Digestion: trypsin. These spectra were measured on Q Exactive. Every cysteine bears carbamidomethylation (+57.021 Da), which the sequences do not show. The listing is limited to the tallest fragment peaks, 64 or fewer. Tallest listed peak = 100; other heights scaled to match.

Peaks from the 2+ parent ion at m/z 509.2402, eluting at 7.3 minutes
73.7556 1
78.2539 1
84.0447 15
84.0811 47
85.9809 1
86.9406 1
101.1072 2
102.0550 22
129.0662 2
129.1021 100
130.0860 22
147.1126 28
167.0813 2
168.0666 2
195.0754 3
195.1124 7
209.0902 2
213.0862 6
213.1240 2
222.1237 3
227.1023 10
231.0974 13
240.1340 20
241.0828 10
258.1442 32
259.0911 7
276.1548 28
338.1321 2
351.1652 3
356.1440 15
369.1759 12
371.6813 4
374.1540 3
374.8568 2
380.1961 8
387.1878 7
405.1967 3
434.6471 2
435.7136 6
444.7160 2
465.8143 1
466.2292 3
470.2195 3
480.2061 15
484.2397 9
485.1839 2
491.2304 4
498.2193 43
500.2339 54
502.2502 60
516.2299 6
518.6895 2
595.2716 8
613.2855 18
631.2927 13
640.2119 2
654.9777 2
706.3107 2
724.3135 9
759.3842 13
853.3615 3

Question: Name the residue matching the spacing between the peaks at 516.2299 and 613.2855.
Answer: The gap comes to 97.0556. The residue that fits is proline (P), residue mass 97.0528.

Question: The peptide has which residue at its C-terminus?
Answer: Lysine, written K.

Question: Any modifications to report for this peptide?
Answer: No modification to report.

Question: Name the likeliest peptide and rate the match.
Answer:
1. EEKEPEEK, secure

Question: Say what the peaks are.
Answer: y1-H2O+ at 129.1021, y4+ at 502.2502, precursor-H2O++ at 500.2339, imm(K-NH3) at 84.0811, b4-H2O+ at 498.2193, y2-H2O+ at 258.1442, y1+ at 147.1126, y2+ at 276.1548, a1+ at 102.0550, y1-NH3+ at 130.0860, b5+ at 613.2855, internal EPE at 356.1440, imm(E-H2O) at 84.0447, a2+ at 231.0974, y5+ at 631.2927, y6+ at 759.3842, b3-H2O+ at 369.1759, internal EP at 227.1023, b2-H2O+ at 241.0828, y4-H2O+ at 484.2397, b6-H2O+ at 724.3135, b5-H2O+ at 595.2716, y6++ at 380.1961, b3+ at 387.1878, b2+ at 259.0911, b4+ at 516.2299, y7-H2O++ at 435.7136, y6-NH3++ at 371.6813, y3+ at 405.1967, b7-H2O+ at 853.3615, internal EPE-H2O at 338.1321, y7++ at 444.7160, internal EP-H2O at 209.0902, imm(K) at 101.1072, internal EPEE at 485.1839

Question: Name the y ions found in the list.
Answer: y1, y2, y3, y4, y5, y6 and y7.